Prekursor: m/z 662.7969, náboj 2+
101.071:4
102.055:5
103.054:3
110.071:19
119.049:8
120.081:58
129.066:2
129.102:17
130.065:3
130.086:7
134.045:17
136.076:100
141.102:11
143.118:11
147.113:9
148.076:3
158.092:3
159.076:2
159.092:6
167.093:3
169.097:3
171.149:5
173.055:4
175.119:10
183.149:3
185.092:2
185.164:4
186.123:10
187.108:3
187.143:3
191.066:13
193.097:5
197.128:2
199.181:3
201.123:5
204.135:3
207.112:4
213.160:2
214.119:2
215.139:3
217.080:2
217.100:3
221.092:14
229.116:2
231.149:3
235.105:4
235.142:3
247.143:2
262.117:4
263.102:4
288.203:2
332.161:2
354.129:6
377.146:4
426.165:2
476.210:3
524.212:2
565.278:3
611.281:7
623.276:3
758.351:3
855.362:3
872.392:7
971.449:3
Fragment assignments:
134.045 y1
191.066 y2
354.129 y3
186.123 b1
611.281 b4
758.351 b5
872.392 b6
173.055 y2-H2O
332.161 b2-NH3
855.362 b6-NH3
193.097 int YG-CO
214.119 int NV
221.092 int YG
235.105 int FD-CO
262.117 int FN
263.102 int FD
377.146 int DFN
426.165 int YFD
476.210 int DFNV
524.212 int FDFN
120.081 imm. F
136.076 imm. Y
Possible sequences:
- (+57.02)-KYFDFNVYGD (confidence 0.85)
Mods: carbamidomethylation on the N-terminus; Calculated monoisotopic mass: 1323.5772 Da; Error: +1.6 ppm; Matched intensity: 58%; Bonds covered: 7 of 9; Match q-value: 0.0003; Organism: Escherichia coli

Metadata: Organism of origin: Escherichia coli. Protein digestion was performed with trypsin. Acquisition: HCD on Q Exactive.